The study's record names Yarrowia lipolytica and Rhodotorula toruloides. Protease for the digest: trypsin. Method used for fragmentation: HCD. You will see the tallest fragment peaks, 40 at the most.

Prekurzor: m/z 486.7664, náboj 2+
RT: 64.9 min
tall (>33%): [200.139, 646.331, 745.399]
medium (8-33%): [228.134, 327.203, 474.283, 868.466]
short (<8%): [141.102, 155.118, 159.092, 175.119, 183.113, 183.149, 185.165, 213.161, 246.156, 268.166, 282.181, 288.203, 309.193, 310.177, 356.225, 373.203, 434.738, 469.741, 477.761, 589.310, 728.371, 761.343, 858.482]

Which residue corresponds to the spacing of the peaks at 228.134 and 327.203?
That is a gap of 99.069, so it matches valine (V) (residue mass 99.068).

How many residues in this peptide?
A total of 8 residues.

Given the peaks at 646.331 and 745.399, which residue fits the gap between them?
The match is valine (V): gap 99.068, residue mass 99.068.

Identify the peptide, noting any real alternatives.
NLVGDWIR
Confidence: 99%

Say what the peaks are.
159.092	imm. W
175.119	y1
185.165	int LV-CO
200.139	a2
213.161	int LV
228.134	b2
288.203	y2
309.193	b3-H2O
310.177	b3-NH3
327.203	b3
373.203	y6^2
474.283	y3
477.761	parent-H2O^2
589.310	y4
646.331	y5
728.371	y6-NH3
745.399	y6
858.482	y7

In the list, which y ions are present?
y1, y2, y3, y4, y5, y6 and y7.